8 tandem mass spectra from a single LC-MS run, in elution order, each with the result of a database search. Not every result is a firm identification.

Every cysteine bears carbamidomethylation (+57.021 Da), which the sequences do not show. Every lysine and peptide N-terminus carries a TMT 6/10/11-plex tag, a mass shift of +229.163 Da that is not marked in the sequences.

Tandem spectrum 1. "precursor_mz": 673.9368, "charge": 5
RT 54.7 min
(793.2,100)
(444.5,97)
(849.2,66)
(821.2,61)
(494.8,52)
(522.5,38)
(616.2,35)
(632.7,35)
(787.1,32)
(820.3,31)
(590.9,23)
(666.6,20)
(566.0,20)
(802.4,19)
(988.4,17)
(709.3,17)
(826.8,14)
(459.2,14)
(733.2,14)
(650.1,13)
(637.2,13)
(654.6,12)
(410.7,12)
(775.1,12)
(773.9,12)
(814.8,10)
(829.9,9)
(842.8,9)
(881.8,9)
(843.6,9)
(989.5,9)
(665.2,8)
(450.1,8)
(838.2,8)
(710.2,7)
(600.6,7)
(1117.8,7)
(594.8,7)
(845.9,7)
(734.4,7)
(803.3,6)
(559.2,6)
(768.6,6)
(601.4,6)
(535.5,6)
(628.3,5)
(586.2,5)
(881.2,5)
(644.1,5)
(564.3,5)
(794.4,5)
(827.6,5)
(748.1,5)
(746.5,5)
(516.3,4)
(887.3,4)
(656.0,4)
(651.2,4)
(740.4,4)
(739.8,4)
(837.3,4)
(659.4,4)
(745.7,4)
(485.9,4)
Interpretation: LSSSESPAPDTGSSAASGEADTSRPGTQQK via the M+1 peak
ID confidence: 0.90
Calculated mass: 3363.6432 Da
Annotation: 410.7 (b6^2), 444.5 (y6^2), 459.2 (b7^2), 494.8 (b8^2), 522.5 (y7^2), 566.0 (y8^2), 586.2 (b4-H2O), 616.2 (y9^2), 709.3 (y11^2), 733.2 (b5 or y4), 773.9 (y12^2), 793.2 (y22^3 or b15-H2O^2), 820.3 (b6), 849.2 (y24^3), 881.8 (y15^2 or b17^2), 887.3 (y6), 988.4 (b8), 989.5 (b8 iso1)

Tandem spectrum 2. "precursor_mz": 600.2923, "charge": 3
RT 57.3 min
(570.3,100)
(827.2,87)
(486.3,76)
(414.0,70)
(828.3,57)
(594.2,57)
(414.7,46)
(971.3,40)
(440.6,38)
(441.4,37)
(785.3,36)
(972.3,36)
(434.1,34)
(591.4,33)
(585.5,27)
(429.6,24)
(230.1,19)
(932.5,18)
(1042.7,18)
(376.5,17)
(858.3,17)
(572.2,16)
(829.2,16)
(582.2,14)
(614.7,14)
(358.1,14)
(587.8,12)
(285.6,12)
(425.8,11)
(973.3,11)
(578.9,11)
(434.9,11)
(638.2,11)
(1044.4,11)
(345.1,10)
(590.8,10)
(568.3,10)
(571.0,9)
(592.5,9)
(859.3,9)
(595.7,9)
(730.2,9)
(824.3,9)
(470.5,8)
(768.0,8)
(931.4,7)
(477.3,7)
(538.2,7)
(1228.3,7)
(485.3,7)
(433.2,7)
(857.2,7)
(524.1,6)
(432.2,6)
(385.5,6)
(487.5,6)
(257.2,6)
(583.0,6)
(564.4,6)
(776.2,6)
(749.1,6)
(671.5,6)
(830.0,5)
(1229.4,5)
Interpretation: QGEGPCLPCPPNSR via the M+1 peak
ID confidence: 0.80
Annotation: 285.6 (y5^2), 358.1 (b1), 414.0 (y7^2), 429.6 (b6^2), 470.5 (y8^2), 477.3 (b7-H2O^2), 486.3 (b7^2), 570.3 (y5), 594.2 (p-H2O^3), 614.7 (b9^2), 730.2 (y6), 827.2 (y7), 828.3 (y7 iso1), 858.3 (b6), 859.3 (b6 iso1), 971.3 (b7), 1228.3 (b9), 1229.4 (b9 iso1)

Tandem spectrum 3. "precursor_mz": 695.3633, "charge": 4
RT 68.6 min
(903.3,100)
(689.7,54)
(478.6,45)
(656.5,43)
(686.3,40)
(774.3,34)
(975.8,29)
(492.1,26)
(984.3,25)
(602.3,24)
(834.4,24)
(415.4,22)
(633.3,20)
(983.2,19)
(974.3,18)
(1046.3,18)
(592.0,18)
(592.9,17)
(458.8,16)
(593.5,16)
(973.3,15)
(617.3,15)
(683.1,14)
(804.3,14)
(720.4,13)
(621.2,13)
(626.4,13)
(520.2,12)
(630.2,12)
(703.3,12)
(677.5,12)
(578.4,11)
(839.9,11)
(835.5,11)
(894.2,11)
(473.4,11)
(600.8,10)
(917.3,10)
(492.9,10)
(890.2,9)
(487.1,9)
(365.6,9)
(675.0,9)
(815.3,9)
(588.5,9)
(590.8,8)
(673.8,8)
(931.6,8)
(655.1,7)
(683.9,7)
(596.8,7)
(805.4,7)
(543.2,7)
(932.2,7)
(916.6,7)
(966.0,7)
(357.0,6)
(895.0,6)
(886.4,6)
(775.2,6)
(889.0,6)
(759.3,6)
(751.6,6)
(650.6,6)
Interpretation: SSGATPVSGPPPPSASSTPAGQPTAVSR via the M+1 peak
ID confidence: 0.90
Calculated mass: 2776.4194 Da
Annotation: 492.1 (y10^2), 630.2 (y6), 633.3 (b5), 815.3 (y8), 886.4 (y9), 889.0 (b18-H2O^2), 903.3 (y19^2), 931.6 (y20^2), 973.3 (b9), 983.2 (y10)

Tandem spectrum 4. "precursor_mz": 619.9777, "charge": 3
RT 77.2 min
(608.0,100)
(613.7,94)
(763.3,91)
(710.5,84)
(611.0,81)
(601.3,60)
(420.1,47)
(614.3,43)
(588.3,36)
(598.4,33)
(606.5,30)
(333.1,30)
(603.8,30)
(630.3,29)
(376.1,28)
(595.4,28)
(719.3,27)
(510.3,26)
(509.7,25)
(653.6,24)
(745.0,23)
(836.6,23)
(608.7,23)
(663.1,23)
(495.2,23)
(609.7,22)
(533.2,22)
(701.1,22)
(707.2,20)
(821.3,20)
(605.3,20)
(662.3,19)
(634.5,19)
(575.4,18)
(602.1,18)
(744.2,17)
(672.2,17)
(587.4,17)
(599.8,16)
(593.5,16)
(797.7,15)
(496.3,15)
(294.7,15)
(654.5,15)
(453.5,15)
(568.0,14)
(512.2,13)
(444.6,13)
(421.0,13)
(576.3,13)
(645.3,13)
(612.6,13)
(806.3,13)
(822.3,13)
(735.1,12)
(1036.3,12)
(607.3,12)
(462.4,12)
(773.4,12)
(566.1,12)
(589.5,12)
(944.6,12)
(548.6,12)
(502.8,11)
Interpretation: EENSFSLNSSISSAR via the M+1 peak
ID confidence: 0.98
Calculated mass: 1855.9115 Da
Annotation: 333.1 (y3), 420.1 (y4), 421.0 (y4 iso1), 533.2 (y5), 613.7 (p-H2O^3), 663.1 (b10^2), 707.2 (y7), 710.5 (b11-H2O^2), 719.3 (b11^2), 763.3 (b12^2), 806.3 (b13^2), 821.3 (y8), 822.3 (y8 iso1)

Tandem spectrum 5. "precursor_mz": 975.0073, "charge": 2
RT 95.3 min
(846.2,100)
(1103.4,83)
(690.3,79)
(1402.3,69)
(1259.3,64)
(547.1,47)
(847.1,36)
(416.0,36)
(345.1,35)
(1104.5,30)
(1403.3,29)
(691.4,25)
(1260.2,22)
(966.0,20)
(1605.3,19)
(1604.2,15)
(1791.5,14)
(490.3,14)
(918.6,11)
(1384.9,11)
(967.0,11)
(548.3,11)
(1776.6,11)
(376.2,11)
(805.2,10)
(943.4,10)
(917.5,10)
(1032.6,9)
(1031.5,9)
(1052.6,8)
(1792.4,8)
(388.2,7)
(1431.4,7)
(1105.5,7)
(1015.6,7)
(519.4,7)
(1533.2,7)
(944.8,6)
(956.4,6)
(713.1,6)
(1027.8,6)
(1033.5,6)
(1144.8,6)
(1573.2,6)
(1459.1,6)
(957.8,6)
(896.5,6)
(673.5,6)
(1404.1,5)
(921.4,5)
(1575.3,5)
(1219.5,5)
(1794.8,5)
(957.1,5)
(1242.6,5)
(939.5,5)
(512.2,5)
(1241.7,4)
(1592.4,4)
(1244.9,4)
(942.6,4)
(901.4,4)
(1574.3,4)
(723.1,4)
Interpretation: DAMPSDANLN[+0.9840]SINK
ID confidence: 0.98
Calculated mass: 1947.9977 Da
Annotation: 345.1 (b1), 376.2 (y1), 388.2 (a2), 416.0 (b2), 490.3 (y2), 547.1 (b3), 548.3 (b3 iso1), 690.3 (y4), 691.4 (y4 iso1), 713.1 (b5-H2O), 805.2 (y5), 846.2 (b6), 847.1 (b6 iso1), 901.4 (y6-NH3), 917.5 (b7), 918.6 (y6), 966.0 (p-H2O^2), 1031.5 (b8), 1032.6 (y7), 1033.5 (y7 iso1), 1103.4 (y8), 1104.5 (y8 iso1), 1242.6 (b10-NH3), 1259.3 (b10), 1260.2 (b10 iso1), 1402.3 (y11), 1403.3 (y11 iso1)

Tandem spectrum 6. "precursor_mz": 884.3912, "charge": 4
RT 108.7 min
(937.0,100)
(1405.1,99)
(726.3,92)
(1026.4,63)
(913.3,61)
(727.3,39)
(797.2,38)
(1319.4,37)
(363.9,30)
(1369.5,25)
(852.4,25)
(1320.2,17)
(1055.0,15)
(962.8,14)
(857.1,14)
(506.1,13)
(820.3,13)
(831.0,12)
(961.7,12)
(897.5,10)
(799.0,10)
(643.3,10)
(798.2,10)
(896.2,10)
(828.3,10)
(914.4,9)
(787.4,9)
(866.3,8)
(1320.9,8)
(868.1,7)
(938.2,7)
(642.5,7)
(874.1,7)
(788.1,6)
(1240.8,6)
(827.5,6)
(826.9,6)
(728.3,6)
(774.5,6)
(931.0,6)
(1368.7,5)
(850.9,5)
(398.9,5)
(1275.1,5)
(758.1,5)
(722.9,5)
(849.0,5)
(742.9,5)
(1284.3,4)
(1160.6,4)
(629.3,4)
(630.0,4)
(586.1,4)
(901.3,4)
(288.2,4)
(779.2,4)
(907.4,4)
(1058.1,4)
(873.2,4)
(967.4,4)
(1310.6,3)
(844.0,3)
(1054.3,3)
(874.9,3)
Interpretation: GHCQEGLCICEEGYQGPDCSAVAPPEDLR via the M+1 peak
ID confidence: 0.55
Alternative assignments: GHCQEGLCICEEGYQ[+0.9840]GPDCSAVAPPEDLR - 0.30; GHCQ[+0.9840]EGLCICEEGYQGPDCSAVAPPEDLR - 0.10
Annotation for the leading candidate: 288.2 (y2), 363.9 (y6^2), 506.1 (b7^2), 586.1 (b8^2), 629.3 (y5), 722.9 (b10^2), 726.3 (y6), 727.3 (y6 iso1), 787.4 (b11^2), 797.2 (y7), 798.2 (y7 iso1), 896.2 (y8), 961.7 (b14^2), 967.4 (y9), 1026.4 (b15^2), 1160.6 (b18^2), 1319.4 (b21^2), 1369.5 (b22^2), 1405.1 (b23^2)

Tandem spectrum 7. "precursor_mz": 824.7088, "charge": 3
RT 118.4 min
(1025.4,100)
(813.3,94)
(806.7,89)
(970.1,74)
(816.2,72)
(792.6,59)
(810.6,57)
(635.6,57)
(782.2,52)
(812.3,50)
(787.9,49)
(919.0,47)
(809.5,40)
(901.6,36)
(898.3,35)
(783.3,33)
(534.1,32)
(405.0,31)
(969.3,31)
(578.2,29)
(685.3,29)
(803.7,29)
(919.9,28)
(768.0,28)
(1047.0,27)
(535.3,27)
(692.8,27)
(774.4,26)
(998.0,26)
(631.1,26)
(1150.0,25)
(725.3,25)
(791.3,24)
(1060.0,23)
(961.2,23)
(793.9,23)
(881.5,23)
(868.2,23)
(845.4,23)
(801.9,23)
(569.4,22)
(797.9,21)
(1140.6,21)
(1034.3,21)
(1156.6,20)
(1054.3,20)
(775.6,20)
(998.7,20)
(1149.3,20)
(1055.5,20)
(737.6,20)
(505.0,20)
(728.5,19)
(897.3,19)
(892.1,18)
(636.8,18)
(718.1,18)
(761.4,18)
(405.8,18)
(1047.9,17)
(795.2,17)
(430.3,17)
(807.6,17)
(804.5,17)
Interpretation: STSSIDSFTSCATDFTETER via the M+1 peak
ID confidence: 0.90
Calculated mass: 2470.1009 Da
Annotation: 405.0 (y3), 505.0 (b3), 534.1 (y4), 692.8 (b11-H2O^2), 737.6 (b12^2), 782.2 (y6), 783.3 (y6 iso1), 787.9 (b13^2), 845.4 (b14^2), 897.3 (y7), 919.0 (b15^2), 969.3 (b16^2), 1054.3 (b8), 1149.3 (b19^2)

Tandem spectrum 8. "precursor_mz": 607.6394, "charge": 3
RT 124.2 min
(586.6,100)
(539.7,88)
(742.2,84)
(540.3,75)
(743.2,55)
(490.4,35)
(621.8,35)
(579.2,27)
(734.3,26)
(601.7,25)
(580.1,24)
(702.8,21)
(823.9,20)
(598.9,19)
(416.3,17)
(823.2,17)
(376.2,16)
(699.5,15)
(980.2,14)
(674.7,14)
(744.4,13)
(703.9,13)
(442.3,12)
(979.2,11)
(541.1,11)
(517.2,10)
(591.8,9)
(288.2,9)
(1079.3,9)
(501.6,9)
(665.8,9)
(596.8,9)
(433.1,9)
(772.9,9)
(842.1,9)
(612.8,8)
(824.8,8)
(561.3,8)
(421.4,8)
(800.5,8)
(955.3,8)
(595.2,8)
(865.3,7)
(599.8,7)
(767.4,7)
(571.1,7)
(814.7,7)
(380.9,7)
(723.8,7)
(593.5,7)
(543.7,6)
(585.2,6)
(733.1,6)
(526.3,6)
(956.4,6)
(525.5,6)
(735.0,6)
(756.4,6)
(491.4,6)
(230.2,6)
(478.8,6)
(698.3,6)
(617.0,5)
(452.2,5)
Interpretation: NQDFMNVYYQIR via the M+1 peak
ID confidence: 0.95
Calculated mass: 1818.8926 Da
Annotation: 288.2 (y2), 416.3 (y3), 421.4 (y6^2), 490.4 (b6^2), 539.7 (b7^2), 543.7 (y8^2), 579.2 (y4), 665.8 (y10-H2O^2), 674.7 (y10^2), 702.8 (b9^2), 734.3 (b4), 742.2 (y5), 823.2 (b11^2), 865.3 (b5), 955.3 (y7), 956.4 (y7 iso1), 979.2 (b6)

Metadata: The study covers Homo sapiens and Mus musculus. The sample: material: hippocampus; tmt channels: Ubqln2 knockout and wild type littermates mixed; method: TMT10-plex SPS-MS3, Orbitrap Fusion; fraction: 10. The digestion used trypsin. Fragmentation used: CID. Expect fragment mass errors of up to 0.5 m/z.